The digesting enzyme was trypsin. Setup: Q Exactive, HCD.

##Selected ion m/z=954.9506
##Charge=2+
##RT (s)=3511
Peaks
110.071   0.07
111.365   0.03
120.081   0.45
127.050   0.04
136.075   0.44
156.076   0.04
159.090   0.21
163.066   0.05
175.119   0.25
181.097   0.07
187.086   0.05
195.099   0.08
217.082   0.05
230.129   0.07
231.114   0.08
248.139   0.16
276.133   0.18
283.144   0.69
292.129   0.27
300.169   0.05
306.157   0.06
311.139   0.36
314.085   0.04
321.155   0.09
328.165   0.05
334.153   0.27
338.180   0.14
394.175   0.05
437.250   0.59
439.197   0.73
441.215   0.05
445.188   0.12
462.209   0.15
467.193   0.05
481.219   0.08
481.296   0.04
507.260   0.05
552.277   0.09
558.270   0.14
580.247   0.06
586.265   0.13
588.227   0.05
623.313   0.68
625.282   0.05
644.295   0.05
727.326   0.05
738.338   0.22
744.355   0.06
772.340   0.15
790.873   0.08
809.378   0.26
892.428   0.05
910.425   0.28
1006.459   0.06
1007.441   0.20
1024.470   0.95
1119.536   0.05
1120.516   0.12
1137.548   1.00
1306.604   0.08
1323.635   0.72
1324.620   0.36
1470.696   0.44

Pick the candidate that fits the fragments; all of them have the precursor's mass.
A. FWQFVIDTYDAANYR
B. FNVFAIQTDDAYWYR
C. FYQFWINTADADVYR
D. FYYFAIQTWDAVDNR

C, which is FYQFWINTADADVYR. The counts of b and y ions that match are 4 for A, 2 for B, 16 for C and 2 for D.

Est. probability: 0.99
Assigned peaks:
Imm-F 120.08
Imm-Y 136.08
Imm-W 159.09
y1 175.12
internal-QF-CO 248.14
internal-QF 276.13
a2 283.14
internal-YQ 292.13
internal-WI 300.17
internal-FW-CO 306.16
b2 311.14
y2-NH3 321.16
internal-FW 334.15
y2 338.18
y3 437.25
b3 439.20
internal-QFW 462.21
y4 552.28
a4 558.27
b4 586.27
y5 623.31
y6 738.34
b5 772.34
y13-H2O++ 790.87
y7 809.38
y8 910.43
y9-H2O 1006.46
y9-NH3 1007.44
y9 1024.47
y10-H2O 1119.54
y10-NH3 1120.52
y10 1137.55
y11-NH3 1306.60
y11 1323.64
y12 1470.70